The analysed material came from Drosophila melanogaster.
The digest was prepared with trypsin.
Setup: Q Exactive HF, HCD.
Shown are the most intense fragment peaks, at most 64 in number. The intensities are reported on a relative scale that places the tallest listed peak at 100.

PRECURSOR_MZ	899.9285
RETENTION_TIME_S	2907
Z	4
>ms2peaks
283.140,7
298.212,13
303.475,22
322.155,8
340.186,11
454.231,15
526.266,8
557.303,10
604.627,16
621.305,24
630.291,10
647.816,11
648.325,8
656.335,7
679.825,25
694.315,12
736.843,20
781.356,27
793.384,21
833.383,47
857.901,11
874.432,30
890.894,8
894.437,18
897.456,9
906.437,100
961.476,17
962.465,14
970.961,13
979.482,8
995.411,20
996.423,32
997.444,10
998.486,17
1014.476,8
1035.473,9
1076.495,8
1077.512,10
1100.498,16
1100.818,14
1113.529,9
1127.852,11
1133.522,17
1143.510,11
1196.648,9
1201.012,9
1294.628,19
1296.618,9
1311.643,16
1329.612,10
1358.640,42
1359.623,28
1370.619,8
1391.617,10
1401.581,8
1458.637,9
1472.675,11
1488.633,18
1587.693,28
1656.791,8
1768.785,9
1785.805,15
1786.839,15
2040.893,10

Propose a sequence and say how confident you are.
* VVVSFNVNHTVDSEEEPEINPNADKPDLGEM[Oxidation]R 0.99

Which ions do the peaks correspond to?
283.140  internal PNA
298.212  b3
322.155  y2
340.186  internal PEI
454.231  internal PEIN
526.266  internal PNADK
557.303  y5-CH4SO
604.627  y16+++
621.305  y5
647.816  b12-NH3++
656.335  b12++
679.825  y12++
736.843  y13++
793.384  y14++
833.383  y7
857.901  y15++
874.432  y16-CH4SO++
906.437  y16++
961.476  y8
970.961  y17++
979.482  b9-NH3
997.444  b18-H2O++
1035.473  y18++
1076.495  y9
1100.498  y29+++
1133.522  y30+++
1143.510  y20++
1196.648  b11
1201.012  y21++
1294.628  b12-NH3
1358.640  y12
1472.675  y13
1656.791  b15
1768.785  b16-NH3
1785.805  b16